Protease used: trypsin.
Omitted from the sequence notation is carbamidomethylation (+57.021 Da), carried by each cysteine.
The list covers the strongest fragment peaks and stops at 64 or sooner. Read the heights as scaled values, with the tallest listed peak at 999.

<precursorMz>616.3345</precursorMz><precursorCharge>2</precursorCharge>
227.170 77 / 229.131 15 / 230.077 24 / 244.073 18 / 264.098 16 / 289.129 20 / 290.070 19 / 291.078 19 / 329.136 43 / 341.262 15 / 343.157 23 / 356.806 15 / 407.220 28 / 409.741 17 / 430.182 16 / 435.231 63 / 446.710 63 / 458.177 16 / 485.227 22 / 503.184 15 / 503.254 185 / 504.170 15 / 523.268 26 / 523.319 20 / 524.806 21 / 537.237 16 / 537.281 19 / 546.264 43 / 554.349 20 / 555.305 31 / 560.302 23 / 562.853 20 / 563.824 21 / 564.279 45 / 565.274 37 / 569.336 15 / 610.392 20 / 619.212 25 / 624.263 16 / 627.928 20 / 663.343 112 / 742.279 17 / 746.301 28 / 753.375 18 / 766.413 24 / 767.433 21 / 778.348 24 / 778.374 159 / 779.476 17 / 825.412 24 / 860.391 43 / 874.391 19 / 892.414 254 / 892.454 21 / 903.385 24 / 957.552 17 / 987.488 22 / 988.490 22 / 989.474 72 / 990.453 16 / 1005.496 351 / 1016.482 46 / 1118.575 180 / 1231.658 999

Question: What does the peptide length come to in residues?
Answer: The peptide has 10 residues.

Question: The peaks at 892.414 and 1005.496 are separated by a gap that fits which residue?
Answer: The spacing of 113.082 matches leucine or isoleucine (L/I), whose residue mass is 113.084.

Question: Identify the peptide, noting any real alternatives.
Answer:
1. LIINDVECKK | 0.99

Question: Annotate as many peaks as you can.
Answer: 1231.658 -> parent; 1005.496 -> y8; 892.414 -> y7; 503.254 -> y8++; 1118.575 -> y9; 778.374 -> y6; 663.343 -> y5; 227.170 -> b2; 446.710 -> y7++; 435.231 -> y3; 564.279 -> y4; 546.264 -> y4-H2O; 230.077 -> internal ND; 343.157 -> internal IND; 987.488 -> y8-H2O; 988.490 -> y8-NH3; 289.129 -> internal CK; 874.391 -> y7-H2O; 569.336 -> b5; 504.170 -> internal DVEC

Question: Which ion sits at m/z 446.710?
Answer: The m/z 446.710 peak is y7++, meaning the last 7 residues (NDVECKK), charge 2+.

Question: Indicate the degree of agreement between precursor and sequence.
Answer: The deviation from the calculated m/z of 616.3394 is -7.9 ppm.

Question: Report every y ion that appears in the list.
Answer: y3, y4, y5, y6, y7, y8 and y9.